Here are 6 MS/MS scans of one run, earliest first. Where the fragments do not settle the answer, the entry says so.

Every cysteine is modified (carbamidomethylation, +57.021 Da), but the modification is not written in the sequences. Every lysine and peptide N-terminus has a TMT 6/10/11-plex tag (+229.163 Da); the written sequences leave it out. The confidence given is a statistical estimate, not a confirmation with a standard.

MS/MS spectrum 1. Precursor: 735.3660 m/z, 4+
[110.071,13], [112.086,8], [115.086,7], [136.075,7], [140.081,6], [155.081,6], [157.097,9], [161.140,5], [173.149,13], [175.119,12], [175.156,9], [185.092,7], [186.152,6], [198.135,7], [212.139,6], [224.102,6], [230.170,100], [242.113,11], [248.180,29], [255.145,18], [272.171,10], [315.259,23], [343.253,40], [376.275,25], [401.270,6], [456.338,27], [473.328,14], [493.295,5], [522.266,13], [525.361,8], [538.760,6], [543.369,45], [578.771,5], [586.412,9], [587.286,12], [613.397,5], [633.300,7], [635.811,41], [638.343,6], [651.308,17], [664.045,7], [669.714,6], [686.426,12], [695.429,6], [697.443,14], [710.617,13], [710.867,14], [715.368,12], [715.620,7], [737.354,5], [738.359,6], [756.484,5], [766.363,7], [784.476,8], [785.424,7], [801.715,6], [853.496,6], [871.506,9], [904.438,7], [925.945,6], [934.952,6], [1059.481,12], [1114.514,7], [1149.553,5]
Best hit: IISPGSSTPSSTRS(ph)PPPGRDESYPR via the M+1 peak
P(correct): 75%
Runners-up: IISPGSST(ph)PSSTRSPPPGRDESYPR via the M+1 peak [10%]; IISPGSSTPSS(ph)TRSPPPGRDESYPR via the M+1 peak [5%]
Organism: Homo sapiens
Identified fragments, taking the likeliest candidate: immonium R-NH3 112.086, immonium Y 136.075, int. PG 155.081, int. SP-CO 157.097, y1 175.119, int. SP 185.092, int. SPG-H2O 224.102, whole tag 230.170, int. SPG 242.113, y2-NH3 255.145, y2 272.171, a1 315.259, b1 343.253, b2 456.338, y4 522.266, b3-H2O 525.361, y9²⁺ 538.760, b3 543.369, y10-NH3²⁺ 578.771, y10²⁺ 587.286, y5-H2O 633.300, y11²⁺ 635.811, y5 651.308, b5 697.443, parent-H3PO4⁴⁺ 710.617, parent-H3PO4⁴⁺+i 710.867, a6 756.484, b6 784.476, b14-H3PO4²⁺ 785.424, b7-H2O 853.496, b7 871.506, y9-NH3 1059.481

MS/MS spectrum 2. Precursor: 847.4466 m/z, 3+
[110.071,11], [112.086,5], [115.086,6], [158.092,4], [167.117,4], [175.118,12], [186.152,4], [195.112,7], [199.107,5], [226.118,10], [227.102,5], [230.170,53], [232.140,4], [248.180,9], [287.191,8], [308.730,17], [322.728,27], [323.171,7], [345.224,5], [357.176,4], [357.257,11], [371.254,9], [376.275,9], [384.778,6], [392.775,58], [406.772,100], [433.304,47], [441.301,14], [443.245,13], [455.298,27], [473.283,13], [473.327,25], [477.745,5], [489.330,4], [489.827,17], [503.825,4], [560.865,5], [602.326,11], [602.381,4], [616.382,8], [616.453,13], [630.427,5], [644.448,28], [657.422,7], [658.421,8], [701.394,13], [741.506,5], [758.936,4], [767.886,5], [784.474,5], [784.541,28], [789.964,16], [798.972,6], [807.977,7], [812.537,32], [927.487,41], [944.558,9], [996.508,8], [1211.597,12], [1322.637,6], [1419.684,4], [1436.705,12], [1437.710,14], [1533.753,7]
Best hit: GKPAPPPQSQS(ph)PEVEQLGR
P(correct): 98%
Error: -0.9 ppm; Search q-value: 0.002; Organism: Homo sapiens
Identified fragments: immonium R-NH3 112.086, y1-NH3 158.092, int. PP-CO 167.117, y1 175.118, int. PP 195.112, int. PE-CO 199.107, int. PQ 226.118, int. PE 227.102, whole tag 230.170, y2 232.140, b1 287.191, b2²⁺ 322.728, int. PPQ 323.171, y3 345.224, int. VEQ 357.176, b3²⁺ 371.254, b4²⁺ 406.772, b5²⁺ 455.298, y4 473.283, b6²⁺ 503.825, y5 602.326, b8²⁺ 616.382, a2 616.453, b2 644.448, y6 701.394, b3 741.506, a4 784.541, b4 812.537, y8 927.487, y9-H3PO4 996.508, y11-H3PO4 1211.597, y13-H3PO4 1436.705, y13-H3PO4+i 1437.710, y14-H3PO4 1533.753

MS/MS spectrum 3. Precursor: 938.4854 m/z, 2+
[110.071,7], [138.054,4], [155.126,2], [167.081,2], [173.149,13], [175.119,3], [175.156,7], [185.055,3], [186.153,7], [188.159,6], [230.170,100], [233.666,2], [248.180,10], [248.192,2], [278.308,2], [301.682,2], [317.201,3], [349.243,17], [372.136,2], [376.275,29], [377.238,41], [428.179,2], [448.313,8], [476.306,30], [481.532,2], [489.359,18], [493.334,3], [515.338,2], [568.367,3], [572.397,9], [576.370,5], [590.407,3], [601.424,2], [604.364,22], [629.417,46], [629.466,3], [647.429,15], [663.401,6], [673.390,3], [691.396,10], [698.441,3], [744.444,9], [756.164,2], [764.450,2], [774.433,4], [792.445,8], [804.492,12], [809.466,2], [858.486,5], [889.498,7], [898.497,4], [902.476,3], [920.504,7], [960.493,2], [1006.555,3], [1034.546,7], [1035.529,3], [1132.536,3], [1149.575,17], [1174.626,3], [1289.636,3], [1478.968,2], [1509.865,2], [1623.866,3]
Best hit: FVQSTQNN(deam)GT(ph)LK
P(correct): 90%
Error: +0.9 ppm; Organism: Homo sapiens
Identified fragments: whole tag 230.170, a1 349.243, y1 376.275, b1 377.238, a2 448.313, b2 476.306, y2 489.359, y3-H3PO4 572.397, a3 576.370, b3 604.364, y4-H3PO4 629.417, a4 663.401, b4-H2O 673.390, b4 691.396, y5-H3PO4 744.444, a5 764.450, b5-H2O 774.433, b5 792.445, y6-H3PO4 858.486, parent-H3PO4²⁺ 889.498, b6 920.504, a7 1006.555, b7 1034.546, b8-NH3 1132.536, b8 1149.575, y9-H3PO4 1174.626, b10-H3PO4 1289.636

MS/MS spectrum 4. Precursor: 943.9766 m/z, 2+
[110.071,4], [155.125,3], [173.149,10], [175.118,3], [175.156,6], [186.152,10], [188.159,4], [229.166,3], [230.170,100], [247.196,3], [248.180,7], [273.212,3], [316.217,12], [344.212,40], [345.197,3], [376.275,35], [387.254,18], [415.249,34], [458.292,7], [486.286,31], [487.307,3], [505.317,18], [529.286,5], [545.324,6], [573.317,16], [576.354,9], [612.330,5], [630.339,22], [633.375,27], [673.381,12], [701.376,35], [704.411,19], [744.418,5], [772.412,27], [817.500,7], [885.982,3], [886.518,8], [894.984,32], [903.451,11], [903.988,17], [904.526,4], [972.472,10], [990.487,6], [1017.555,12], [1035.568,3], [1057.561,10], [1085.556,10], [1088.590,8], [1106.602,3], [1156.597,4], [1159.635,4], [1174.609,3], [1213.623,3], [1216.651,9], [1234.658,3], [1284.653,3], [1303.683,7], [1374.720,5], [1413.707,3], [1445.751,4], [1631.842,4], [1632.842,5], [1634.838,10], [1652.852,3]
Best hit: NAASGAAMS(ph)LAGAEK
P(correct): 99%
Error: +0.6 ppm; Organism: Homo sapiens
Identified fragments: whole tag 230.170, a1 316.217, b1 344.212, y1 376.275, a2 387.254, b2 415.249, a3 458.292, b3 486.286, y2-H2O 487.307, y2 505.317, a4 545.324, b4 573.317, y3 576.354, b5-H2O 612.330, b5 630.339, y4 633.375, a6 673.381, b6 701.376, y5 704.411, a7 744.418, b7 772.412, y6 817.500, y7-H3PO4 886.518, parent-H3PO4²⁺ 894.984, b8 903.451, b9-H3PO4 972.472, y8-H3PO4 1017.555, b10-H3PO4 1085.556, y9-H3PO4 1088.590, b11-H3PO4 1156.597, y10-H3PO4 1159.635, b12-H3PO4 1213.623, y11-H3PO4 1216.651, b13-H3PO4 1284.653, y12-H3PO4 1303.683, y13-H3PO4 1374.720, b14-H3PO4 1413.707, y14-H3PO4 1445.751

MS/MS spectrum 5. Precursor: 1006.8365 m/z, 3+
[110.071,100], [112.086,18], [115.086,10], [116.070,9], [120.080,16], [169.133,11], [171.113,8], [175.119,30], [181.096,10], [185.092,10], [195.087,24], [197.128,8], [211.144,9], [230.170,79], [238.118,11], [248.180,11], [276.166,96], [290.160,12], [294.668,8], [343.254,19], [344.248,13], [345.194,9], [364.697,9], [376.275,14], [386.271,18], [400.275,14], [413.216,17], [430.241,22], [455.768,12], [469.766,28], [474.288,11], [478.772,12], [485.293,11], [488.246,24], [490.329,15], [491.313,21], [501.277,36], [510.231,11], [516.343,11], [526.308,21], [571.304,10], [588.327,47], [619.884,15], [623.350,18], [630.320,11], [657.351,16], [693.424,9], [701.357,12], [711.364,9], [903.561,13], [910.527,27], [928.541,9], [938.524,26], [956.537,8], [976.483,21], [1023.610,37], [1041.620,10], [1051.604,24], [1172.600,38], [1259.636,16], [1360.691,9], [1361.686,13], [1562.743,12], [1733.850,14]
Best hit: RSN(deam)S(ph)APLIHGLSDTSPVFQAEAPSAR
P(correct): 90%
Error: +2.2 ppm; Organism: Homo sapiens
Identified fragments: immonium H 110.071, immonium R-NH3 112.086, immonium F 120.080, int. PV-CO 169.133, int. GL 171.113, y1 175.119, int. SP 185.092, int. HG 195.087, int. PV 197.128, int. PL 211.144, whole tag 230.170, b3²⁺ 294.668, b5-H3PO4²⁺ 364.697, b1 386.271, y4-NH3 413.216, y4 430.241, b7-H3PO4²⁺ 469.766, y5 501.277, b8-H3PO4²⁺ 526.308, b3-NH3 571.304, b3 588.327, b10-H3PO4²⁺ 623.350, y6 630.320, b4-H3PO4 657.351, y7 701.357, b7-H3PO4 938.524, y9 976.483, b8-H3PO4 1051.604, y11 1172.600, y12 1259.636, y13 1360.691, y13+i 1361.686, y15 1562.743

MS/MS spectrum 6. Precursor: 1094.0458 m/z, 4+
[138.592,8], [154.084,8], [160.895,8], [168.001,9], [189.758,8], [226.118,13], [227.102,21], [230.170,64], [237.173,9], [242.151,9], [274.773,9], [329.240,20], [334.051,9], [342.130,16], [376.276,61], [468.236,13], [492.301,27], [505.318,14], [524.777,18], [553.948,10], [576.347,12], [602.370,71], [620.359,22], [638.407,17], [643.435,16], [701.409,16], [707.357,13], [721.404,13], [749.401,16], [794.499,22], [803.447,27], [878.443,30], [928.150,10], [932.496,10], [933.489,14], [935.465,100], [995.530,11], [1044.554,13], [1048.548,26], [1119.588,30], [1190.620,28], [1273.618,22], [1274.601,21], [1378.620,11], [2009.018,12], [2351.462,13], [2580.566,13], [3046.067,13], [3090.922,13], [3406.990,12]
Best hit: VYQEEGLAAVCTPALRPPS(ph)PGPVLSQAPEDEGGSPEK via the M+2 peak
P(correct): 45%
Runners-up: VYQEEGLAAVCT(ph)PALRPPSPGPVLSQAPEDEGGSPEK via the M+2 peak [30%]; VYQEEGLAAVCTPALRPPSPGPVLS(ph)QAPEDEGGSPEK via the M+2 peak [10%]
Organism: Homo sapiens
Identified fragments, taking the likeliest candidate: int. PE 227.102, whole tag 230.170, int. GLA 242.151, b1 329.240, int. PED 342.130, y1 376.276, b2 492.301, y2 505.318, y3 602.370, b3 620.359, a4 721.404, b4 749.401, y6 803.447, b5 878.443, y7 932.496, b6 935.465, b7 1048.548, b8 1119.588, b9 1190.620, y10 1273.618

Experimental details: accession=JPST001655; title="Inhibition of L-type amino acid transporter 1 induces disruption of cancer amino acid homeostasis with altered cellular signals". Source species: Homo sapiens. The sample: material: biliary tract cancer cells; strain: KKU-100; time: 15 min; extract: Fe(III)-IMAC phosphopeptide enrichment. Digestion was done with trypsin. For these measurements the instrument was Q Exactive.